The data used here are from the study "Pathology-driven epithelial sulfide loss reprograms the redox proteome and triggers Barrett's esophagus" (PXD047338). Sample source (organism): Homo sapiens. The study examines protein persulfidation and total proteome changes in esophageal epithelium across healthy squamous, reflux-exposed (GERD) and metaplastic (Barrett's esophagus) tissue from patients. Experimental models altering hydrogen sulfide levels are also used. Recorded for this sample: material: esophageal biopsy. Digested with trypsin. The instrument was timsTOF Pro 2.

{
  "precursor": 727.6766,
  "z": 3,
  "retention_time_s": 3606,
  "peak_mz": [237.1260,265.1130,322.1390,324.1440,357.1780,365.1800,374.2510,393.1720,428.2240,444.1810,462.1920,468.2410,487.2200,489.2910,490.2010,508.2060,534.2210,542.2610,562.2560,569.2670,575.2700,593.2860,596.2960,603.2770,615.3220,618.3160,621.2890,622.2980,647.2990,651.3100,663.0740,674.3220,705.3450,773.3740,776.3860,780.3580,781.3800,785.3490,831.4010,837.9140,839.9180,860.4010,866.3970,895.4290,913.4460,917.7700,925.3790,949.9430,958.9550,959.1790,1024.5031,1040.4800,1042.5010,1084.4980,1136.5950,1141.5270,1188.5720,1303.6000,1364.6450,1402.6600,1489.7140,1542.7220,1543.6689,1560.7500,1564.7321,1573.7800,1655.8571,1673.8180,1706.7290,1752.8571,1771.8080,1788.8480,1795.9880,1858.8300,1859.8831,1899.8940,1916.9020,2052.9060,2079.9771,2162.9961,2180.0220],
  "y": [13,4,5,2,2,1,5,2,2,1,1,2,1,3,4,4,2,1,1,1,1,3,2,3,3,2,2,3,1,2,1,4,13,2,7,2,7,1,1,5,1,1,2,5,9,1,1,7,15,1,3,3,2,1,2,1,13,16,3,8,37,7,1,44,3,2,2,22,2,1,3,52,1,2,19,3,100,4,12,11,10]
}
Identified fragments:
- 374.2510: y3
- 618.3160: y5
- 705.3450: y6
- 776.3860: y7
- 913.4460: y8
- 1188.5720: y10
- 1303.6000: y11
- 1402.6600: y12
- 1489.7140: y13
- 1560.7500: y14
- 1673.8180: y15
- 1788.8480: y16
- 1859.8831: y17
- 1916.9020: y18
- 958.9550: y18 2+
- 2079.9771: y19
- 1040.4800: y19 2+
- 265.1130: b2
- 322.1390: b3
- 393.1720: b4
- 508.2060: b5
- 621.2890: b6
- 895.4290: y8-H2O
- 1542.7220: y14-H2O
- 1771.8080: y16-NH3
- 1899.8940: y18-NH3
- 949.9430: y18-H2O 2+
- 490.2010: b5-H2O
- 603.2770: b6-H2O
- 674.3220: b7-H2O
- 860.4010: b9-H2O
- 237.1260: a2
- 365.1800: a4
- 357.1780: internal-GADL
Suggested sequence: TYGADLASVDFQHASEDARK
Reliability: very strong, 99%
Theoretical neutral mass: 2180.0134 Da
Matched intensity: 80%
Cleavages seen: 15 of 19
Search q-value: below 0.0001
Source protein: Leukocyte elastase inhibitor (SERPINB1, P30740)
Residues: 111-130